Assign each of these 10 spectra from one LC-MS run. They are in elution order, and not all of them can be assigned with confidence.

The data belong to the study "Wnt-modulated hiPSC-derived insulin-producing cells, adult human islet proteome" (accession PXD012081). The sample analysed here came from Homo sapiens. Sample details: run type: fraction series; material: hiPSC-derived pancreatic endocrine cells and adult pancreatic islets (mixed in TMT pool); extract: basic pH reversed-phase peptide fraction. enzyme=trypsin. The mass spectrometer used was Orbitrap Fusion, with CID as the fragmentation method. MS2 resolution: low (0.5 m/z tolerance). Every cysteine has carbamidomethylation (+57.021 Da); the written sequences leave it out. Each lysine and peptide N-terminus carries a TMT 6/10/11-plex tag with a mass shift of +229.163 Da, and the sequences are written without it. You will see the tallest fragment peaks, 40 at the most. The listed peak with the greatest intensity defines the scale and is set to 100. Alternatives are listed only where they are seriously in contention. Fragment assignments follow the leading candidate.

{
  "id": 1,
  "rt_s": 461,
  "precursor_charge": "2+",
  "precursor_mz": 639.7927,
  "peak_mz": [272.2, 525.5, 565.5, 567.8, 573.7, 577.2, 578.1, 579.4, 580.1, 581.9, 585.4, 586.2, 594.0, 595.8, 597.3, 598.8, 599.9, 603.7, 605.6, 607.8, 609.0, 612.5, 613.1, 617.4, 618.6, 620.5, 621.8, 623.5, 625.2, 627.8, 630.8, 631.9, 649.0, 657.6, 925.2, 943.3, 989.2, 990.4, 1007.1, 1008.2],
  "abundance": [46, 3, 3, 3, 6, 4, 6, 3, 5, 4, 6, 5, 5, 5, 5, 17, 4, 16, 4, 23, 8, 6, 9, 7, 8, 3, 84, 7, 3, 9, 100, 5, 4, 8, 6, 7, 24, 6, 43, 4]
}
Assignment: not identified

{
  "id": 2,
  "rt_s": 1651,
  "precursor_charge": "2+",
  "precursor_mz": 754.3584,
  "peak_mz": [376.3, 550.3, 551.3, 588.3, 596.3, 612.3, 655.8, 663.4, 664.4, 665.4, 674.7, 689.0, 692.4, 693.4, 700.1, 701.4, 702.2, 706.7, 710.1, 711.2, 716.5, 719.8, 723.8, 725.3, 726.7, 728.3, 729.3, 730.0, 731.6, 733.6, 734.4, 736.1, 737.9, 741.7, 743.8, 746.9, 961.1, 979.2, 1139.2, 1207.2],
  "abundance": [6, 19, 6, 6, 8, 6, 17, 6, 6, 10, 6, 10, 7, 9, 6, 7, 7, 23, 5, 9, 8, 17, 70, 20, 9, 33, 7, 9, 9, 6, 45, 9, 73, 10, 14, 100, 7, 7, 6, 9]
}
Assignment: unidentified

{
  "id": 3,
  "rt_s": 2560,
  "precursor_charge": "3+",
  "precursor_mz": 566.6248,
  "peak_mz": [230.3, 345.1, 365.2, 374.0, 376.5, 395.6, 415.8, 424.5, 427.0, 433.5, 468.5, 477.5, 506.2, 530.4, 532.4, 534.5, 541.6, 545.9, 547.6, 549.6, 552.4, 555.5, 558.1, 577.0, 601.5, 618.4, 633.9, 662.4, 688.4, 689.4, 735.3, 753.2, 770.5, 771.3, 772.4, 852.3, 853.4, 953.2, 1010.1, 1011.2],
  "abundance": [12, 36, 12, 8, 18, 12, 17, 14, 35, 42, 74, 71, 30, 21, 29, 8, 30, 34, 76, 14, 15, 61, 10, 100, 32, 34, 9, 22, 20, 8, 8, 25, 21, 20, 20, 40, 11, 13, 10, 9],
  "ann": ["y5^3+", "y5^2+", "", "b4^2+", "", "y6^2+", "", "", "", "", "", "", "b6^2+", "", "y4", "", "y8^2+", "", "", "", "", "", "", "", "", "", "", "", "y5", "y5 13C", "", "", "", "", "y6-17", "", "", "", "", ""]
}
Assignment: NSWEYTRPPYR [toss-up, 40%]

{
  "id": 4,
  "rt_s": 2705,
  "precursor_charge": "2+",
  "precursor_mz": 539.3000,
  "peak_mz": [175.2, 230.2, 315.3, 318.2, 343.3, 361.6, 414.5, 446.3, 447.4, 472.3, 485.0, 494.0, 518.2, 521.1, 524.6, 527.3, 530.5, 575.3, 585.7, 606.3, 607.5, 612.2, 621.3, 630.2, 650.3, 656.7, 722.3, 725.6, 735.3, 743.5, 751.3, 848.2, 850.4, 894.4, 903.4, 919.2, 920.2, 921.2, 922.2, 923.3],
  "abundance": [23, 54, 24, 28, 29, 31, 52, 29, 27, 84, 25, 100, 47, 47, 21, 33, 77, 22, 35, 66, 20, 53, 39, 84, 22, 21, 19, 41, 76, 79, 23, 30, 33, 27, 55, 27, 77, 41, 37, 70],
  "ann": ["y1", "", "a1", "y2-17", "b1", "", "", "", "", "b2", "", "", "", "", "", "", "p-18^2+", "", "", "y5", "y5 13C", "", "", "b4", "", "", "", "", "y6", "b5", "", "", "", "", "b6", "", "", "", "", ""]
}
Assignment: IEASLCR [likely, 70%]

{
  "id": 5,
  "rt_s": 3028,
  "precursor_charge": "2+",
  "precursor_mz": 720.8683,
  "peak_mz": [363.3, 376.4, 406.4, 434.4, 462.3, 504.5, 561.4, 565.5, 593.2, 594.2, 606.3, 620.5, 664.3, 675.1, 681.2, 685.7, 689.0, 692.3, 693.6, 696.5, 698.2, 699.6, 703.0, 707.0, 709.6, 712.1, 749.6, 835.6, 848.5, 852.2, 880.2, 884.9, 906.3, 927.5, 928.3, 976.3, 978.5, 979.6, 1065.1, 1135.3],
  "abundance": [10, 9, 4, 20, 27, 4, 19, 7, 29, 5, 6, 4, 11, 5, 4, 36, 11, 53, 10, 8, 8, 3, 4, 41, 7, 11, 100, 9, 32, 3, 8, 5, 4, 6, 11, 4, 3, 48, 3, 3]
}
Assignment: none found

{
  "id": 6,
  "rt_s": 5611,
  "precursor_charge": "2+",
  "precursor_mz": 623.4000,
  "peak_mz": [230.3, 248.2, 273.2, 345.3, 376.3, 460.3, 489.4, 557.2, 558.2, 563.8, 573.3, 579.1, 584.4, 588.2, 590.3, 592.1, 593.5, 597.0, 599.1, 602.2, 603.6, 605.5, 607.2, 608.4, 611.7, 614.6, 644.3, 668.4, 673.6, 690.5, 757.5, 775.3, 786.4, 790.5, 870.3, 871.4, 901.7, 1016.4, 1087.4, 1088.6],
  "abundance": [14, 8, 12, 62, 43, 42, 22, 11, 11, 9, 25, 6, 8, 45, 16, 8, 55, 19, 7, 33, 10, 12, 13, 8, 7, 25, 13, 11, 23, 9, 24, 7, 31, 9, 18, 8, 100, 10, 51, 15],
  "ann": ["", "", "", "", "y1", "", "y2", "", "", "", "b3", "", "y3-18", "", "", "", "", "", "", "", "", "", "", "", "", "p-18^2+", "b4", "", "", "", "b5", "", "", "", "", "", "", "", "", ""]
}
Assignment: NTQAILK [toss-up, 60%]

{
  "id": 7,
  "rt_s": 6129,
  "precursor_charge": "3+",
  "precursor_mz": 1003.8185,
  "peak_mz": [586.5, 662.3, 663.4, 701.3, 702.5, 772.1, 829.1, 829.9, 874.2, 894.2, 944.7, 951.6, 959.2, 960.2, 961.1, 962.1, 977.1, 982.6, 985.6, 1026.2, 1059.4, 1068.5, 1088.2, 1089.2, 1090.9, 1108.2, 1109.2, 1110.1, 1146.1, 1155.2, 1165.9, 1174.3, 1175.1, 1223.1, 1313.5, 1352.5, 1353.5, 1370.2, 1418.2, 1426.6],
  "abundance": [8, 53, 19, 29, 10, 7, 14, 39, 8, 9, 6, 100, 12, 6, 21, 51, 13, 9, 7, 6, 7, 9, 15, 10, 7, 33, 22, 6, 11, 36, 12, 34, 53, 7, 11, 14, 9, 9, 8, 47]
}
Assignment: unassigned

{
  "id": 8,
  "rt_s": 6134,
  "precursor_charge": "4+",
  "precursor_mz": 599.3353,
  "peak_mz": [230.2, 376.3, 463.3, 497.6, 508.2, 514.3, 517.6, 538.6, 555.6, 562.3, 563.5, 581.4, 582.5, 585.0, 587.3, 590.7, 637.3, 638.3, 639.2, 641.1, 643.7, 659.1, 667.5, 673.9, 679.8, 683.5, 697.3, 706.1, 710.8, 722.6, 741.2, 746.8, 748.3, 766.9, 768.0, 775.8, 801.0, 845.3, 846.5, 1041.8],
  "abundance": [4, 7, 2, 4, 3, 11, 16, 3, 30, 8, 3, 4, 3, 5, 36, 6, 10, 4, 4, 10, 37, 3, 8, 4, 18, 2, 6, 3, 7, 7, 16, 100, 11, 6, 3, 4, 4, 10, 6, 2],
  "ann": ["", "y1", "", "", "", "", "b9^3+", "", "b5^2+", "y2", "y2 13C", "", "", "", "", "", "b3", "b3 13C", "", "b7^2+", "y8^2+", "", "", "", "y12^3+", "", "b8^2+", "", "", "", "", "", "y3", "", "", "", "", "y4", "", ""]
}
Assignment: EYDKDGNLRPWWK [near certain, 98%]

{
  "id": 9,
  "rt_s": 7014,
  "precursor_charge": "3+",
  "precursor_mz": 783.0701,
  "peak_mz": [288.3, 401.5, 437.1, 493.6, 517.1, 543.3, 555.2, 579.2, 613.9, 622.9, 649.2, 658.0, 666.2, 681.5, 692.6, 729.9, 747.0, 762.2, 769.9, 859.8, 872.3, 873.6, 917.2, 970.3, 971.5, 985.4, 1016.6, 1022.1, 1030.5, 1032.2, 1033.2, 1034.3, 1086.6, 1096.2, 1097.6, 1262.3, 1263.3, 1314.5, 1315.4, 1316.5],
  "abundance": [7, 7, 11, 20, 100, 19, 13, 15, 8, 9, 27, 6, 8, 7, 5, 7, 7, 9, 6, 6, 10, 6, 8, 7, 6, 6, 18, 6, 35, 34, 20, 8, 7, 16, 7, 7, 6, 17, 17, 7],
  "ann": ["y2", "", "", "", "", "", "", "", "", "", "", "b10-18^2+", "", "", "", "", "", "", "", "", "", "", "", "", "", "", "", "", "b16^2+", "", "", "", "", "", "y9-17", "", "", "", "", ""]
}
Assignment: NTSSEQEEVVEALREEIR [toss-up, 45%]

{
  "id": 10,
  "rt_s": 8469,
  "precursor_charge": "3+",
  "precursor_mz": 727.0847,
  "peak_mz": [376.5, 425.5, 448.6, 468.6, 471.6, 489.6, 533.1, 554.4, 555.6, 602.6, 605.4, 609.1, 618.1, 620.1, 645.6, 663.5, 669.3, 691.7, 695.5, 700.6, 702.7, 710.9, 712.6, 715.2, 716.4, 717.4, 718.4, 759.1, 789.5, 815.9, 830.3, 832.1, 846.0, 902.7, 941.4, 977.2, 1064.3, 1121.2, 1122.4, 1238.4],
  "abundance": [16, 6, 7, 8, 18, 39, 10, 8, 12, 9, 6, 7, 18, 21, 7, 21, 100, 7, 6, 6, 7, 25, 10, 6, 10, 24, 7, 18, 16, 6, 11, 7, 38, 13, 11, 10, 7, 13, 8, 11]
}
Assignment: not identified